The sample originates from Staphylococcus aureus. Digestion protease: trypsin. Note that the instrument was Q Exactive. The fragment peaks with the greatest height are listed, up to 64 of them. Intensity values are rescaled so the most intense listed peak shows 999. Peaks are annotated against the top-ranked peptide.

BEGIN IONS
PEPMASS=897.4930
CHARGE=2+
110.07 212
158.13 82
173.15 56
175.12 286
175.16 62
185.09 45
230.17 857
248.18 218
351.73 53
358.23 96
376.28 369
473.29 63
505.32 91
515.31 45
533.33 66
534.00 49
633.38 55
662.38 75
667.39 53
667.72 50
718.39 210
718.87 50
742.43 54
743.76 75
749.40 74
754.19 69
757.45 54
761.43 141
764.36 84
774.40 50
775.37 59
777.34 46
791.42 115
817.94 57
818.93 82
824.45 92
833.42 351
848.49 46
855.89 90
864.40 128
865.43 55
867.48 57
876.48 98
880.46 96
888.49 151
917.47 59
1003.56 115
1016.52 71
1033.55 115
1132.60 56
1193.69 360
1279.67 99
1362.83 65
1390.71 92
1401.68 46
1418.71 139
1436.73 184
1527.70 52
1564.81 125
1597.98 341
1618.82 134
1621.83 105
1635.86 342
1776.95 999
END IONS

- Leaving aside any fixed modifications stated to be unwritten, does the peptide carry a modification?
  Yes; a TMT 6/10/11-plex tag on the N-terminus and a TMT 6/10/11-plex tag on K10.

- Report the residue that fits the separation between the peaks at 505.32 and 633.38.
  Measured gap 128.06 versus residue mass 128.06: a match to glutamine (Q).

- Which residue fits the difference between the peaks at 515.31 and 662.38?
  Delta = 147.07; match: phenylalanine (F) (residue mass 147.07).

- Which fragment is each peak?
  230.17 = intact tag | 376.28 = y1 | 718.39 = y9^2 | 888.49 = prec-H2O^2 | 761.43 = y4 | 1418.71 = b9 | 791.42 = b4 | 1033.55 = b6 | 1003.56 = y6 | 1279.67 = y8 | 1390.71 = a9 | 505.32 = y2 | 662.38 = b3 | 1016.52 = b6-NH3 | 1132.60 = y7 | 633.38 = y3 | 774.40 = b4-NH3 | 1401.68 = b9-NH3 | 515.31 = b2

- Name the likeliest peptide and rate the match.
  (+229.16)-ERFEIEQQEK(+229.16) (confidence 0.99)

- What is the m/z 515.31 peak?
  At m/z 515.31 the ion is b2, which denotes the first 2 residues (ER), charge 1+.

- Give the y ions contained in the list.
  y1, y2, y3, y4, y6, y7, y8 and y9.

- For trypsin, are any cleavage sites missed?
  1 found, after R2.